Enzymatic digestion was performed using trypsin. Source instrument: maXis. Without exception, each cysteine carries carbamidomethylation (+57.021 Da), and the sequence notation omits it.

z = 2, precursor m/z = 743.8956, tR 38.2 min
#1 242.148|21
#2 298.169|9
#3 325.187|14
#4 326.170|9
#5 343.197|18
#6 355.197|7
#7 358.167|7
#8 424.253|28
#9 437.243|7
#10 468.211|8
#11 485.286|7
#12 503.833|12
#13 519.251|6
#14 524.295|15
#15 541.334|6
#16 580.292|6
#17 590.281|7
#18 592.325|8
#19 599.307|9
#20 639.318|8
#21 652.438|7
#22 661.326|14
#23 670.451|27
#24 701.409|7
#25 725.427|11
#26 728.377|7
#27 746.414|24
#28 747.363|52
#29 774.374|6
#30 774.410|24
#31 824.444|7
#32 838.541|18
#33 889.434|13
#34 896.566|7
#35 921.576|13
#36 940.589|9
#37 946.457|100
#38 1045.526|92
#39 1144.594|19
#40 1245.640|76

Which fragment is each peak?
b2 at 242.148; b3-H2O at 325.187; b3-NH3 at 326.170; b3 at 343.197; b4-H2O at 424.253; b5 at 541.334; y6 at 661.326; y7 at 774.410; y8 at 889.434; y9 at 946.457; y10 at 1045.526; y11 at 1144.594; y12 at 1245.640

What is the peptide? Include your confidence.
IQTVVGDLATQGER
ID confidence: high

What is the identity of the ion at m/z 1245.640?
m/z 1245.640 = y12; the last 12 residues (TVVGDLATQGER), charge 1+.

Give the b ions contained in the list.
b2, b3 and b5.